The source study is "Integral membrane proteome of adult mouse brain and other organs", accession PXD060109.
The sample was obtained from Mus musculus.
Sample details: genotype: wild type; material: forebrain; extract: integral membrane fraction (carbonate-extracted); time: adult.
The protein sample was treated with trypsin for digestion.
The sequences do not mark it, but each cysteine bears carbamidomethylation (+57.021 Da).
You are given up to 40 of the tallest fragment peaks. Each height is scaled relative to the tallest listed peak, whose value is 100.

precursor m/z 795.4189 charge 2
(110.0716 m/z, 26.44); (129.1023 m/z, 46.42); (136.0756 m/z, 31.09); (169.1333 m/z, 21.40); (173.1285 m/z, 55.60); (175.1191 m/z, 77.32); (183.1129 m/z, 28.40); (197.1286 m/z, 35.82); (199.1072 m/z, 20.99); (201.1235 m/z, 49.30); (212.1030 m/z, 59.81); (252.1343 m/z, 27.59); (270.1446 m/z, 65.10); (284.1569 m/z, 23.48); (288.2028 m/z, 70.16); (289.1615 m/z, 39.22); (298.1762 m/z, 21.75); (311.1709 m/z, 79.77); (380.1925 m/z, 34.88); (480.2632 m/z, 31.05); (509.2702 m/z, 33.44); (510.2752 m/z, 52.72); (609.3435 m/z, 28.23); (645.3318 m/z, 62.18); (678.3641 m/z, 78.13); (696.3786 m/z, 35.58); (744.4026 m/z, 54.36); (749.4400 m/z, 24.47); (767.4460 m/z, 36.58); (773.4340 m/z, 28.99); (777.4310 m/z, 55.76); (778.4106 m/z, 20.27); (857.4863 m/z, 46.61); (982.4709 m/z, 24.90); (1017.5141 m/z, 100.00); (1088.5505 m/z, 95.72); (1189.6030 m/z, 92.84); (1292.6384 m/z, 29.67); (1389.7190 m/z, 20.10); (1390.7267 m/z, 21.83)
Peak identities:
173.13 a2
175.12 y1
183.11 b2-H2O
201.12 b2
270.14 b3-H2O
288.20 y2
645.33 y5
744.40 y6
857.49 y7
1017.51 y8
1088.55 y9
1189.60 y10
1389.72 y12
1390.73 y12 isotope
Candidate peptides:
#1 VTSLTACLVNQN[Deamidated]LR [90%]
#2 VTSLTACLVN[Deamidated]QNLR [5%]
Modifications: deamidation on N12 | Formula: C66H116N20O23S | Explained intensity: 47% | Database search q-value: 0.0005 | Organism: Mus musculus | Observed mass: 1588.823 Da